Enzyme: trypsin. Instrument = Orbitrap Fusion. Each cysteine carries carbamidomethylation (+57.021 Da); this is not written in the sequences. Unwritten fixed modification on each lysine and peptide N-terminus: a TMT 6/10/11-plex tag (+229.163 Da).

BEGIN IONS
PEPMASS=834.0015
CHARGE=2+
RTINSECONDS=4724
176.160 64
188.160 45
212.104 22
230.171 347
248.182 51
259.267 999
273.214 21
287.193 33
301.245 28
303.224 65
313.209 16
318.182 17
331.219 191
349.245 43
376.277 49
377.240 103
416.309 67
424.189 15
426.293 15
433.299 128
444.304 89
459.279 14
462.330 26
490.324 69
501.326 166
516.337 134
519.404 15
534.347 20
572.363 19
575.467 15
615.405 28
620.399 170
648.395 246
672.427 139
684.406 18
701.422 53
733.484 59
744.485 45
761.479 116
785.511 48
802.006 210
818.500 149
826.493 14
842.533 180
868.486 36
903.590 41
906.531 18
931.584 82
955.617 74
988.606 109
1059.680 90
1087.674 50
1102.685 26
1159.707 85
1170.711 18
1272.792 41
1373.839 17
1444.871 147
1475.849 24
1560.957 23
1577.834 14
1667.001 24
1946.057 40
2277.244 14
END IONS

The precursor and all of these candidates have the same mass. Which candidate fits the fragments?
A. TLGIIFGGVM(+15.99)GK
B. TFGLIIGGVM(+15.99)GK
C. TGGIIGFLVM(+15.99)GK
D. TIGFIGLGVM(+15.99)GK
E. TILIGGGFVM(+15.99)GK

(D)
The counts of b and y ions that match are 8 for A, 9 for B, 5 for C, 12 for D and 6 for E.

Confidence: almost certain
Labelled peaks: intact tag = 230.171; b4 = 648.395; p-CH4SO 2+ = 802.006; b1 = 331.219; y7-CH4SO = 842.533; a4 = 620.399; b3 = 501.326; b6 = 818.500; y5-CH4SO = 672.427; y3-CH4SO = 516.337; y2 = 433.299; b5 = 761.479; b8 = 988.606; a9 = 1059.680; b2 = 444.304; y10-CH4SO = 1159.707; b7 = 931.584; y8-CH4SO = 955.617; a2 = 416.309; a1 = 303.224; a5 = 733.484; b9 = 1087.674; y1 = 376.277; y6-CH4SO = 785.511; y11-CH4SO = 1272.792; a7 = 903.590; y4-CH4SO = 615.405; y9-CH4SO = 1102.685; p = 1667.001; b10-CH4SO = 1170.711; y7 = 906.531; internal-IGF = 318.182; b2-H2O = 426.293